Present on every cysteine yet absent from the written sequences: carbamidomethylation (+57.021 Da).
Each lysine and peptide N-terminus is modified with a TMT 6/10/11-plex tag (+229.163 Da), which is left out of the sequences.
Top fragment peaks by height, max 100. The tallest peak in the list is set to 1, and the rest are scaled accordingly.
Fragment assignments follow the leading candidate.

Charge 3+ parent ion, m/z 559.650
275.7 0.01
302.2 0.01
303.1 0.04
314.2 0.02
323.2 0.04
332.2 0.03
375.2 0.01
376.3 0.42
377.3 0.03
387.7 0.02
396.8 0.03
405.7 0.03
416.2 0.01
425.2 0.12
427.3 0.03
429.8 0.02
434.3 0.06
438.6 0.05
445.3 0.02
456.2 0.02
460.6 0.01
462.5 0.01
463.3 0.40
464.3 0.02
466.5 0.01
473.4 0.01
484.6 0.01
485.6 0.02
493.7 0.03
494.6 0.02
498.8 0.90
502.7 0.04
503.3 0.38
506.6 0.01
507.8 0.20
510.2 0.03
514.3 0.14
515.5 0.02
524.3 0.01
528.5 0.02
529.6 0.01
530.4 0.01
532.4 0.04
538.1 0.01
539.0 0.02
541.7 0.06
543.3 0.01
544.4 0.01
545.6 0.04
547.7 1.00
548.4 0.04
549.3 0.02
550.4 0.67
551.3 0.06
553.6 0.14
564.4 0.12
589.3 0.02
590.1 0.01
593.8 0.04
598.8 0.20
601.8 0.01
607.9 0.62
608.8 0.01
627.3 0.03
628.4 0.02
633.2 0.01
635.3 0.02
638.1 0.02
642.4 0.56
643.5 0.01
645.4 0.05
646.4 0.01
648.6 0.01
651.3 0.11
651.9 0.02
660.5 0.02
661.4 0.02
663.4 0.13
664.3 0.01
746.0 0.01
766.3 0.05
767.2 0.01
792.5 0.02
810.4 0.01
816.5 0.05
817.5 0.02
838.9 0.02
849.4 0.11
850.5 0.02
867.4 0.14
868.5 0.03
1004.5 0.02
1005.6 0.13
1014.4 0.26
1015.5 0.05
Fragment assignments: 376.3: y1 +K, 463.3: y2 +S, 550.4: y3 +S, 663.4: y4 +L, 332.2: y4^2+, 405.7: y5^2+ +F, 635.3: b3 +EIY, 766.3: b4 +M, 867.4: b5 +T, 434.3: b5^2+, 1014.4: b6 +F, 507.8: b6^2+, 564.4: b7^2+ +L, 607.9: b8^2+ +S, 445.3: y2-H2O, 532.4: y3-H2O, 645.4: y4-H2O, 849.4: b5-H2O, 425.2: b5-H2O^2+, 498.8: b6-H2O^2+, 598.8: b8-H2O^2+, 642.4: b9-H2O^2+, 553.6: prec-H2O^3+, 377.3: y1 iso1, 464.3: y2 iso1, 551.3: y3 iso1, 646.4: y4-H2O iso1, 664.3: y4 iso1, 767.2: b4 iso1, 850.5: b5-H2O iso1, 868.5: b5 iso1, 1015.5: b6 iso1
Proposed peptide: EIYMTFLSSK - 99%
Calculated monoisotopic mass: 1675.9261 Da
Explained intensity: 65%
Backbone bonds with an ion: 7 of 9
Source protein: Regulator of G-protein signaling 10 (RGS10, O43665)
Protein's organism: Homo sapiens
Neutral mass: 1675.928 Da
Stretches of unproven order: E1-Y3

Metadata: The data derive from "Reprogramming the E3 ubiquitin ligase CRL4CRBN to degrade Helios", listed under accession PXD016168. The analysed material came from Homo sapiens. Recorded for this sample: run type: fraction series; strain: Jurkat; material: cells; health: T-cell acute lymphoblastic leukemia cell line; time: 4 hours; tmt channels: vehicle (DMSO) x3, ALV1 1 µM, ALV2 1 µM; fraction: 5. Protease for the digest: trypsin. Precursors were fragmented using CID; instrument: Orbitrap Fusion Lumos. Expect fragment mass errors of up to 0.5 m/z.